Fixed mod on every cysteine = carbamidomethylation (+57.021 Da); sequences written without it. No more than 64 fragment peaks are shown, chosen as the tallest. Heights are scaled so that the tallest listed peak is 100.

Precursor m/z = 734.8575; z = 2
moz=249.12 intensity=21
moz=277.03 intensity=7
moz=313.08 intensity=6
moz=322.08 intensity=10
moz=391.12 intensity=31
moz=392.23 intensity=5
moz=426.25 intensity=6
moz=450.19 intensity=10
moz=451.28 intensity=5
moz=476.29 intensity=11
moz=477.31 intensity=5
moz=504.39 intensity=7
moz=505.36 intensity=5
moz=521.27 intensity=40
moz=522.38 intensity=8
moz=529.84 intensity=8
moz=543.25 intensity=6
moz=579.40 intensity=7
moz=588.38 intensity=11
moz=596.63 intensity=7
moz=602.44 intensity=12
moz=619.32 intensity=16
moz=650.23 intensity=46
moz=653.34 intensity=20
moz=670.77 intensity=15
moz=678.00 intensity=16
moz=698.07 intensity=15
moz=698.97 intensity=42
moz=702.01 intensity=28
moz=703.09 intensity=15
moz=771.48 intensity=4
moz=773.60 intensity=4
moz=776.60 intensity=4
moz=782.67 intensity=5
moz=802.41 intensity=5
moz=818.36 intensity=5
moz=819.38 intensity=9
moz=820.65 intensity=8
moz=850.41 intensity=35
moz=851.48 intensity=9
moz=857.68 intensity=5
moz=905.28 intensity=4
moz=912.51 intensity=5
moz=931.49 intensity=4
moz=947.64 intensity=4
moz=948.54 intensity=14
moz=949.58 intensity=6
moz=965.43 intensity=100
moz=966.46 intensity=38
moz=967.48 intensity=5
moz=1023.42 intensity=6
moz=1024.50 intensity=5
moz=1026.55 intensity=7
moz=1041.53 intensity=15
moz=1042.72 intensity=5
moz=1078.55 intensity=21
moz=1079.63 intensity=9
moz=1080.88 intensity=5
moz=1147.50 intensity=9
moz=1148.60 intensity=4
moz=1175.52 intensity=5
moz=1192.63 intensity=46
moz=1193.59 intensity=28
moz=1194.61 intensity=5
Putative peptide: YINIDEAEAQFR
Confidence: almost certain, 99%
Modifications: none
Precursor error: +0.7 ppm
Intensity explained: 65%
Bonds covered: 9 of 11
Observed mass: 1467.700 Da
Peak annotations:
- 322.08: y2
- 450.19: y3
- 521.27: y4
- 650.23: y5
- 850.41: y7
- 965.43: y8
- 1078.55: y9
- 1192.63: y10
- 653.34: y11++
- 277.03: b2
- 391.12: b3
- 619.32: b5
- 819.38: b7
- 948.54: b8
- 1147.50: b10
- 1175.52: y10-NH3
- 602.44: b5-NH3
- 802.41: b7-NH3
- 931.49: b8-NH3
- 249.12: a2
- 476.29: a4
- 392.23: b3 isotope
- 522.38: y4 isotope
- 851.48: y7 isotope
- 949.58: b8 isotope
- 966.46: y8 isotope
- 1079.63: y9 isotope
- 1148.60: b10 isotope
- 1193.59: y10 isotope

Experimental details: Source organism: Populus tremula x Populus alba. Sample conditions: strain: INRA 717-1B4; material: leaf; extract: chitin bead affinity pull-down, SDS-PAGE gel slice in-gel tryptic digest. Proteolysis: trypsin. Mass spectrometer: LTQ Orbitrap Velos. Low-resolution MS/MS; allow 0.5 m/z on fragment masses.